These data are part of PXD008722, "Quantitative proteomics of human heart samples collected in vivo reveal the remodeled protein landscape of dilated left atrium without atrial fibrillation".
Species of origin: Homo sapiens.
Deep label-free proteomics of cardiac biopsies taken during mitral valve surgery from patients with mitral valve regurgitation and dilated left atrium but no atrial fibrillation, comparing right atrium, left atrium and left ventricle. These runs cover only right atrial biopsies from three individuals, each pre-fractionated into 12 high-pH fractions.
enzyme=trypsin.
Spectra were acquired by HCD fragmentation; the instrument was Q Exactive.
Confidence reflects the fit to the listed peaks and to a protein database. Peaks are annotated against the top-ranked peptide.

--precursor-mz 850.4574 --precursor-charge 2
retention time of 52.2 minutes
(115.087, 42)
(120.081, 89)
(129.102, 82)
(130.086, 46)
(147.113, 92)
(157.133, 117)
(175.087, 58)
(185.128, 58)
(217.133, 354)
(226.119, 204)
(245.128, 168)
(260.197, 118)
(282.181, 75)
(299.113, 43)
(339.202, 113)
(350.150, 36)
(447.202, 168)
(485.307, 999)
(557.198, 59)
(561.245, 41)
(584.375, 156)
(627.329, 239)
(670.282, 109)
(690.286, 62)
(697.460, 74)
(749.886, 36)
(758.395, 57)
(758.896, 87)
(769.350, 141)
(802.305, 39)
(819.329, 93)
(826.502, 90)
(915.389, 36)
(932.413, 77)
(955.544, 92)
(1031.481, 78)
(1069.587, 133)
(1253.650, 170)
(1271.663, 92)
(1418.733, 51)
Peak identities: 485.31 = y4, 217.13 = int. PF-CO, 627.33 = y10-H2O 2+, 226.12 = int. PQ, 1253.65 = y10-H2O, 245.13 = int. PF, 447.20 = int. PFW(ox), 584.38 = y5, 1069.59 = y9, 260.20 = y2, 157.13 = a2, 339.20 = int. PQI, 819.33 = int. PFW(ox)NEE, 1271.66 = y10, 955.54 = y8, 147.11 = y1, 826.50 = y7, 120.08 = F immonium, 758.90 = y12 2+ 13C, 129.10 = y1-H2O, 282.18 = b3, 697.46 = y6, 690.29 = int. PFW(ox)NE, 185.13 = b2, 758.40 = y12 2+, 1418.73 = y11, 130.09 = y1-NH3, 561.25 = int. PFW(ox)N, 350.15 = int. FW(ox), 749.89 = y12-NH3 2+
Match: ALPFW(ox)NEEIVPQIK [fairly confident, 90%]
Theoretical neutral mass: 1698.8981 Da | Matched intensity: 86% | Cleavages seen: 11 of 13 | Neutral mass: 1698.900 Da | Residues whose order the peaks leave open: A1-L2, P11-Q12